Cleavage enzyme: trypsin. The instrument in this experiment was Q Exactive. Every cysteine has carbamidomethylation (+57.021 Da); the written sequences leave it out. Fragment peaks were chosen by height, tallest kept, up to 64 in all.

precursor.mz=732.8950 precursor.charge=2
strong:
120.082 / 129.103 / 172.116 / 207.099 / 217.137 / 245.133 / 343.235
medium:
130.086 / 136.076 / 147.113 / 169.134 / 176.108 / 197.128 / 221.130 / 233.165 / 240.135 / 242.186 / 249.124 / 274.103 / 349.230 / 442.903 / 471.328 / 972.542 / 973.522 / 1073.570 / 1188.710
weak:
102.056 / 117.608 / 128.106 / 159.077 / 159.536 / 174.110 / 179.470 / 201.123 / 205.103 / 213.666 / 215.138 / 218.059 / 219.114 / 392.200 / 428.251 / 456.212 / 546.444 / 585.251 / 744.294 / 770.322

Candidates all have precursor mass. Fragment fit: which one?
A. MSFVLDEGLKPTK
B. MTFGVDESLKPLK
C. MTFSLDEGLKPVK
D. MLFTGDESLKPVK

Answer D: MLFTGDESLKPVK. Matched b and y fragment ions: 1 for A, 2 for B, 3 for C and 7 for D.

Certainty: 99%
Fragment assignments: 102.06 [imm E], 120.08 [imm F], 129.10 [y1-H2O], 130.09 [y1-NH3], 147.11 [y1], 159.08 [int(TG)], 169.13 [int(PV-CO)], 197.13 [int(PV)], 201.12 [int(SL)], 217.14 [a2], 221.13 [int(FT-CO)], 242.19 [int(LK)], 245.13 [b2], 249.12 [int(FT)], 274.10 [int(TGD)], 343.24 [y3], 392.20 [b3], 471.33 [y4], 972.54 [y9], 1073.57 [y10]